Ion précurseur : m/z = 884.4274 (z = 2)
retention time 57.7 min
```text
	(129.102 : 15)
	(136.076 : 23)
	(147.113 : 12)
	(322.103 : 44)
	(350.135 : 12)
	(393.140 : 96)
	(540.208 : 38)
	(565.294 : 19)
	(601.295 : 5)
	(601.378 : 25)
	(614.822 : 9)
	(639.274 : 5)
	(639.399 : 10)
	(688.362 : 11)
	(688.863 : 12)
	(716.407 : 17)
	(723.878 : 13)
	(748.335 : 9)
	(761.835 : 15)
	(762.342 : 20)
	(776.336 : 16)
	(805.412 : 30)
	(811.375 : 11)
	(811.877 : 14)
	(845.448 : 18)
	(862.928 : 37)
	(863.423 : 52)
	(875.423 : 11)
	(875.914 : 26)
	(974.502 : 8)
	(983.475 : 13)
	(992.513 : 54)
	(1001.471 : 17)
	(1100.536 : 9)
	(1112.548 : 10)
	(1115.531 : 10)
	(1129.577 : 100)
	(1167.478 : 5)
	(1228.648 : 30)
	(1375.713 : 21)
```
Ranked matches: {"[+43.0058]-DYAFVHFEDRGAAVK": "99%"}
Precursor error: +1.5 ppm; Backbone bonds with an ion: 11 of 14; Protein: Heterogeneous nuclear ribonucleoprotein R (HNRNPR, O43390); Taxon: Homo sapiens; Observed mass: 1766.840 Da; Order not fixed by the main ion series: R10-A13
Annotation: 129.102 = y1-H2O; 136.076 = imm(Y); 147.113 = y1; 322.103 = b2; 393.140 = b3; 540.208 = b4; 565.294 = y10++; 601.378 = y6; 614.822 = y11++; 639.274 = b5; 688.362 = y12++; 688.863 = y12++ iso1; 716.407 = y7; 723.878 = y13++; 761.835 = b13++; 762.342 = b13++ iso1; 776.336 = b6; 805.412 = y14++; 811.375 = b14++; 811.877 = b14++ iso1; 845.448 = y8; 875.423 = prec-H2O++; 875.914 = prec-NH3++; 974.502 = y9-H2O; 992.513 = y9; 1112.548 = y10-NH3; 1129.577 = y10; 1167.478 = b9; 1228.648 = y11; 1375.713 = y12

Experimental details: The sample was obtained from Homo sapiens. Sample conditions: strain: U2OS; treatment: hydroxyurea; time: 24 h; extract: His10-SUMO-2 conjugate purification (denaturing). Proteolysis was carried out with trypsin. How were the ions fragmented? By HCD.